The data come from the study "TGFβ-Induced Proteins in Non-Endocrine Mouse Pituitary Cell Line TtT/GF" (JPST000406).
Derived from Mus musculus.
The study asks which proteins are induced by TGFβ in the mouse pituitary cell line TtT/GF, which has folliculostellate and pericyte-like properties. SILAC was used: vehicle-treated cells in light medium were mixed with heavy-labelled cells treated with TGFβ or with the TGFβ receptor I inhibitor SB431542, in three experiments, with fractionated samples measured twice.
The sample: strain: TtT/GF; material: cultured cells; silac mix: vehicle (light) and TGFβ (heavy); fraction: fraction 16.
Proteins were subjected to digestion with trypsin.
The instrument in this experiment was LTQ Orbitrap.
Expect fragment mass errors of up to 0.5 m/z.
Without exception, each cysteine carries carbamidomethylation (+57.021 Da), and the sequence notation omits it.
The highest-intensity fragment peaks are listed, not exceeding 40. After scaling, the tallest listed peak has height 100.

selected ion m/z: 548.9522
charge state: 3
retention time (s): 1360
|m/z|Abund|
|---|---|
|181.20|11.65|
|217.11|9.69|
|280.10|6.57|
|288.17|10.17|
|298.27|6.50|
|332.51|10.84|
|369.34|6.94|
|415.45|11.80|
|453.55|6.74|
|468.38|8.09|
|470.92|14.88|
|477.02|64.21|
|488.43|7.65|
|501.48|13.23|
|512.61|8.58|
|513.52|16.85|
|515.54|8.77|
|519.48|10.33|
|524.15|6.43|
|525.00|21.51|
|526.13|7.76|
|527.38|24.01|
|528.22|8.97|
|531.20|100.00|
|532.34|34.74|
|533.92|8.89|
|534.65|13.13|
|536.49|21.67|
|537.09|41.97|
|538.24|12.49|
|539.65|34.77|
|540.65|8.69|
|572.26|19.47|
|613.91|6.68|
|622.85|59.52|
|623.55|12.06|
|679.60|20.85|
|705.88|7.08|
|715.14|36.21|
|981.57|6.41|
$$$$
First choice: TDALTAHSAIHGTTSR[Label:13C(6)] (prob. 99%)
Calculated mass: 1643.8323 Da; Intensity explained: 48%; Backbone bonds with an ion: 11 of 15; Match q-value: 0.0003; Protein: SUN domain-containing protein 1 (Sun1, Q9D666); Measured neutral mass: 1643.835 Da; Residues whose order the peaks leave open: S8-I10, G12-T13, T14-S15
Labelled peaks: y14+++ (477.02), y12++ (622.85), y10++ (537.09), y14++ (715.14), y5 (527.38), y13++ (679.60), y11++ (572.26), y1 (181.20), b3 (288.17), b2 (217.11), y5 isotope (528.22), y15+++ (515.54), y9++ (468.38), y14-H2O++ (705.88), y3 (369.34), y13+++ (453.55), y12-H2O++ (613.91), b10 (981.57)